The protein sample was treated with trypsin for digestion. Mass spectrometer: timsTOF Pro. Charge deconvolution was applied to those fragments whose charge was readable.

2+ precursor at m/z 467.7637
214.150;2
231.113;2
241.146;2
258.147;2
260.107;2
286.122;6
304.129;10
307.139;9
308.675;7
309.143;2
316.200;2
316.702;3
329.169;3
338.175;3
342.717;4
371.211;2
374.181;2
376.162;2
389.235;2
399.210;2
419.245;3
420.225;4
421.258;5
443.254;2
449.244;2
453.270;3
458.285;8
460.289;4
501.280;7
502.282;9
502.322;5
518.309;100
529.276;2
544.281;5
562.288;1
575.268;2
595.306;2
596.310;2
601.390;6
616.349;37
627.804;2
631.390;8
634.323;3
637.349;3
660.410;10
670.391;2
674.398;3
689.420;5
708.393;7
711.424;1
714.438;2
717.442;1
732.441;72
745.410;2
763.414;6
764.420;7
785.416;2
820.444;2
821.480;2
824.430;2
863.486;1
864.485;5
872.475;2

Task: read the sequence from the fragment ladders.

The precursor appears at m/z 467.7637 with charge 2+; its neutral mass is 933.513 Da.

y ladder as read from the C-terminus, with water plus a proton (19.018) as the base:
y(n) 421.258: +402.240 = an unread stretch
y(n) 518.309: +97.051 = P
y(n) 631.390: +113.081 = L/I
y(n) 732.441: +101.051 = T
y(n) 863.486: +131.045 = M
Gap between the last y ion and the whole peptide (MH+): 71.03 = A

These singly charged ions give only part of the sequence: AMTLP<gap 402.240>. Read L as L or I.

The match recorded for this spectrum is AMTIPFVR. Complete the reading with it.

402.240 Da is FVR, whose residues add up to 402.238.
The whole peptide comes to 933.511 Da, against 933.513 measured.

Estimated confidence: almost certain
Assignments:
ion	m/z
y_3	421.258
y_4	518.309
y_5	631.390
y_5++	316.200
y_6	732.441
y_7	863.486
b_3	304.129
y_4-NH3	501.280
y_6-H2O	714.438
b_3-H2O	286.122
b_4-H2O	399.210